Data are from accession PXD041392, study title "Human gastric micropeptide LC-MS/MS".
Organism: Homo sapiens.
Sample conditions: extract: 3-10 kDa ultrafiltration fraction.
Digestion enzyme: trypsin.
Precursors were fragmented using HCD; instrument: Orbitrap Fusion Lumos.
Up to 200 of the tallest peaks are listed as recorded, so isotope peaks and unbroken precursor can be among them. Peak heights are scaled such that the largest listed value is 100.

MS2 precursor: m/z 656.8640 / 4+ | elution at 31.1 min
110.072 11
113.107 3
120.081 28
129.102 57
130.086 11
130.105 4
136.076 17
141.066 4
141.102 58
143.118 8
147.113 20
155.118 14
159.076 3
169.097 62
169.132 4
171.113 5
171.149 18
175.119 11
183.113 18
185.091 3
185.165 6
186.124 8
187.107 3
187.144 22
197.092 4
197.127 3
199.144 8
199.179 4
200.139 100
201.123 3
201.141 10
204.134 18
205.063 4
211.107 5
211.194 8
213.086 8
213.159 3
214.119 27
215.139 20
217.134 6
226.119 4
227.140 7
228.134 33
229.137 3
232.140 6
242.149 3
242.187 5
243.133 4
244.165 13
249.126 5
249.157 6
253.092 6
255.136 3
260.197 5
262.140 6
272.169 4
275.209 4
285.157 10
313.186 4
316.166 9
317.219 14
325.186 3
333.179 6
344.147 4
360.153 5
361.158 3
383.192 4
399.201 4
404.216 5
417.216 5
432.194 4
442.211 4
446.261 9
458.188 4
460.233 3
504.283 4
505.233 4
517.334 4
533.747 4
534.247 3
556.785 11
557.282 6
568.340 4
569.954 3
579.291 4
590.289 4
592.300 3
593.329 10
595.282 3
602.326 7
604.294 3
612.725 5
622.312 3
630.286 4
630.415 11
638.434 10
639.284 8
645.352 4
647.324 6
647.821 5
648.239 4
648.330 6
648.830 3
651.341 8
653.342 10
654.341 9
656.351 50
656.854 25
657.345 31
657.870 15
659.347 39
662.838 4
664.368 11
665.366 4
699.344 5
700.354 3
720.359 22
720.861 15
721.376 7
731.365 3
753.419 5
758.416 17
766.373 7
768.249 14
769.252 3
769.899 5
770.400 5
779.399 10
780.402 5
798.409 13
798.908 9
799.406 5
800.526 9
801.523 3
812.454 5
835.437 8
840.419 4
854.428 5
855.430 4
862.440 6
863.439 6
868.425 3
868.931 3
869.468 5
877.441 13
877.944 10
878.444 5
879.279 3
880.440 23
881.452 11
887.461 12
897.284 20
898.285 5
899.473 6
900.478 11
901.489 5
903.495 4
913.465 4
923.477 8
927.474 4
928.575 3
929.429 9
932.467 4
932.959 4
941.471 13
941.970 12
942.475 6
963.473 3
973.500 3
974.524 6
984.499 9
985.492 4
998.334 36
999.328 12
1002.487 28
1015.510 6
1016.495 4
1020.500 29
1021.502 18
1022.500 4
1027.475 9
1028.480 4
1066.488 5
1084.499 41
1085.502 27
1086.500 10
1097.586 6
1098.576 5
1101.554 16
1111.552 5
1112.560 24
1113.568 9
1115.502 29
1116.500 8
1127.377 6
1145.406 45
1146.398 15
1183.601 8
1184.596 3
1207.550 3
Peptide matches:
1. IVSRPEELREDDVGTGAGLLEIKK - good, 90%
Modified residues: none; Elemental formula: C113H194N32O39; Explained intensity: 15%; Source protein: T-complex protein 1 subunit gamma (CCT3, P49368); Residues: 331-354; Protein's organism: Homo sapiens; Observed mass: 2623.427 Da; Stretches of unproven order: I1-V2, S3-D11, E21-I22
Annotation: 129.102 = y1-H2O | 130.086 = y1-NH3 | 130.105 = y1-H2O 13C | 147.113 = y1 | 185.165 = a2 | 213.159 = b2 | 275.209 = y2 | 333.179 = b6-NH3(2+) | 517.334 = y4 | 630.415 = y5 | 662.838 = b11(2+) | 664.368 = b6-H2O | 665.366 = b6-H2O 13C | 720.359 = b12(2+) | 720.861 = b12(2+) 13C | 769.899 = b13(2+) | 770.400 = b13(2+) 13C | 798.409 = b14(2+) | 798.908 = b14(2+) 13C | 799.406 = b14(2+) 13C2 | 800.526 = y7 | 801.523 = y7 13C | 840.419 = b15-NH3(2+) | 868.425 = b16-H2O(2+) | 868.931 = b16-H2O(2+) 13C | 877.441 = b16(2+) | 877.944 = b16(2+) 13C | 878.444 = b16(2+) 13C2 | 928.575 = y9 | 932.467 = b18-H2O(2+) | 941.471 = b18(2+) | 941.970 = b18(2+) 13C | 942.475 = b18(2+) 13C2
Probable co-eluting peptide: VNVDEVGGEALGR [z=2] - 175.119 = y1 | 214.119 = b2 | 232.140 = y2 | 313.186 = b3 | 602.326 = y6 | 659.347 = y7 | 758.416 = y8 | 887.461 = y9 | 1002.487 = y10 | 1101.554 = y11